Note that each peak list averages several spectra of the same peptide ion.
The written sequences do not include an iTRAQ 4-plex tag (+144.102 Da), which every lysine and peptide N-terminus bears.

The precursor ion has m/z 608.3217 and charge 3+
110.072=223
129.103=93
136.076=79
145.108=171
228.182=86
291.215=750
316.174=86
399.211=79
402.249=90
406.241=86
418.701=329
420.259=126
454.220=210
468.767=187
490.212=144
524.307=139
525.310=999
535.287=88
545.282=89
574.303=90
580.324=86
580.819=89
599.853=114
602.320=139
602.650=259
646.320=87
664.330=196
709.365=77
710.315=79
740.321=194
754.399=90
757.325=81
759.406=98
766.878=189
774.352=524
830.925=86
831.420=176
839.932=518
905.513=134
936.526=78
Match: GNTQNDIKEEDK
Confidence in the match: high, 99%
Bonds covered: 8 of 11
Peak assignments:
  525.310 y6^2
  291.215 y1
  774.352 b6
  602.650 parent-NH3^3
  664.330 y4
  766.878 b11^2
  468.767 y5^2
  145.108 tag ion
  602.320 parent-H2O^3
  402.249 int. KE
  754.399 y10^2
  545.282 b4
  580.819 b8^2+i
  535.287 y3
  646.320 y4-H2O
  316.174 b2
  406.241 y2
  580.324 b8^2
  757.325 b6-NH3
  399.211 b3-H2O
  936.526 y5
  709.365 b10^2

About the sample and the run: Biological source: Plasmodium falciparum. Fragmentation method: HCD.